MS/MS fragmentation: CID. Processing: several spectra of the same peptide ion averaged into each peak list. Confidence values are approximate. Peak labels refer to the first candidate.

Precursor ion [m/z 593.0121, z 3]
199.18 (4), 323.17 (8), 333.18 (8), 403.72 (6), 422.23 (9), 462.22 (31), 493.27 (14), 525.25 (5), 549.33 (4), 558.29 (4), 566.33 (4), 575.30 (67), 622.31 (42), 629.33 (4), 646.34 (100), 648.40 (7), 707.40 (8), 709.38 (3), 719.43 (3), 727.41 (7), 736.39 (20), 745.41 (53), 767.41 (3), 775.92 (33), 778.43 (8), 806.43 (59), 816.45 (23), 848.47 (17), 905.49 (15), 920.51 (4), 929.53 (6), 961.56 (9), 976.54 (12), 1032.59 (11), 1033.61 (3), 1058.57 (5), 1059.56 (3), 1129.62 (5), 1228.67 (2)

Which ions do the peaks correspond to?
333.18 = y3, 462.22 = y4, 575.30 = y5, 646.34 = y6, 745.41 = y7, 816.45 = y8, 929.53 = y9, 1058.57 = y10, 1129.62 = y11, 1228.67 = y12, 727.41 = y14^2, 775.92 = y15^2, 549.33 = b5, 648.40 = b6, 719.43 = b7, 848.47 = b8, 961.56 = b9, 1032.59 = b10, 558.29 = y5-NH3, 629.33 = y6-NH3, 767.41 = y15-NH3^2, 199.18 = a2, 323.17 = int. PPQ, 422.23 = int. PPQV, 493.27 = int. PPQVA, 525.25 = int. PQVAE, 622.31 = int. PPQVAE, 1033.61 = b10+i, 1059.56 = y10+i

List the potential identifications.
  LLPPQVAELAVALEASR	very high

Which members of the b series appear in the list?
b5, b6, b7, b8, b9 and b10.